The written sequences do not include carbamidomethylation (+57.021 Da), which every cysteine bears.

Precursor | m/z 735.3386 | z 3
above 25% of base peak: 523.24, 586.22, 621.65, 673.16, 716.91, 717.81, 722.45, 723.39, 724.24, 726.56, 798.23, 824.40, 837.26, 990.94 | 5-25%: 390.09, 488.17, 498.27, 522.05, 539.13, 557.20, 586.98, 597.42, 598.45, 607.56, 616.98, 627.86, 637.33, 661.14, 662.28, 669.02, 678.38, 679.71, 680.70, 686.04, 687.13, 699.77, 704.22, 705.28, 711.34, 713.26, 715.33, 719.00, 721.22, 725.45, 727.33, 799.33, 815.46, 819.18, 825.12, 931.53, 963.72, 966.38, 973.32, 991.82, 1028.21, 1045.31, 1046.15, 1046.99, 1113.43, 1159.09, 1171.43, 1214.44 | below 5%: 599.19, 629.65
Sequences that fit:
* DNLTLWTSDLPEDGGEEQGK 0.90
Mods: none; Elemental formula: C93H142N24O38; Precursor error: +1.0 ppm; Intensity explained: 14%; Bond coverage: 6 of 19
What each peak is: 704.22 [y7], 819.18 [y8], 523.24 [y10++], 637.33 [y12++], 680.70 [y13++], 824.40 [y15++], 557.20 [b5], 1159.09 [b10], 686.04 [y7-H2O], 687.13 [y7-NH3], 539.13 [b5-H2O], 1045.31 [y10 or y19++]

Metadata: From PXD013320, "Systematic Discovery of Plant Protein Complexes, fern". Material from Ceratopteris richardii was analysed. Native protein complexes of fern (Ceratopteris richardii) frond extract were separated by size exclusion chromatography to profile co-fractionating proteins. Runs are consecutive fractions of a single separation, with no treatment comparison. The sample: run type: fraction series; material: frond extract; extract: native extract, size exclusion chromatography. Protein cleavage by trypsin. Data acquired on Orbitrap Fusion. Fragments were measured at unit resolution, so match them within 0.5 m/z.